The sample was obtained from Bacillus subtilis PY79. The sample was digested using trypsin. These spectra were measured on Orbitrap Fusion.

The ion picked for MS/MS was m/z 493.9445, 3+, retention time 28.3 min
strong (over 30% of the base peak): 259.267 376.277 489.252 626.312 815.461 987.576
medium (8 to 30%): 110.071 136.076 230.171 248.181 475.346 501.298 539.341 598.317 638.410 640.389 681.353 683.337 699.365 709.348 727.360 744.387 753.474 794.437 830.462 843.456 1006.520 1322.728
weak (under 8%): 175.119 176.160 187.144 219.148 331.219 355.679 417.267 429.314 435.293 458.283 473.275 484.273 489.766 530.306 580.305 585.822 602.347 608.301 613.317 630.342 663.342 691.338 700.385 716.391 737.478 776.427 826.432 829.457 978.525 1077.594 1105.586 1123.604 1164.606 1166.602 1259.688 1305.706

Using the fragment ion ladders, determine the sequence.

With a charge of 3+, the precursor at m/z 493.9445 amounts to 1478.812 Da as a neutral molecule.

Starting from water plus a proton (19.018), the y series reads from the C-terminus:
y1 376.277: +357.259 = K(+229.16)
y2 539.341: +163.064 = Y
y3 640.389: +101.048 = T
y4 753.474: +113.085 = L/I
The gap from the last y ion to the whole peptide (MH+) is 726.34, which corresponds to a gap, not read here

The b ions, taken from the N-terminus, build up from a proton (1.007):
b(n) 489.252: +488.245 = a gap, perhaps C(+57.02) + V, or M + Q, after taking off the terminal +229.16
b(n) 626.312: +137.060 = H
b(n) 727.360: +101.048 = T

The steps fix <gap 488.245>HTLTYK[TMT6plex], where a mass stands for residues that they leave open. Mass does not tell L from I, so L stands for either.

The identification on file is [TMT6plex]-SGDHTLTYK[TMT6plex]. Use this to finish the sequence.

[TMT6plex]-SGD accounts for the 488.245 gap (calc. 488.243).
Whole peptide: calculated 1478.813 Da, measured 1478.812.

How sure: confident, 99%
Annotation: b3 (489.252), y1 (376.277), b4 (626.312), b5 (727.360), intact tag (230.171), y3 (640.389), b5-H2O (709.348), H immonium (110.071), a4 (598.317), y2 (539.341), Y immonium (136.076), a5 (699.365), y4 (753.474), b4-H2O (608.301)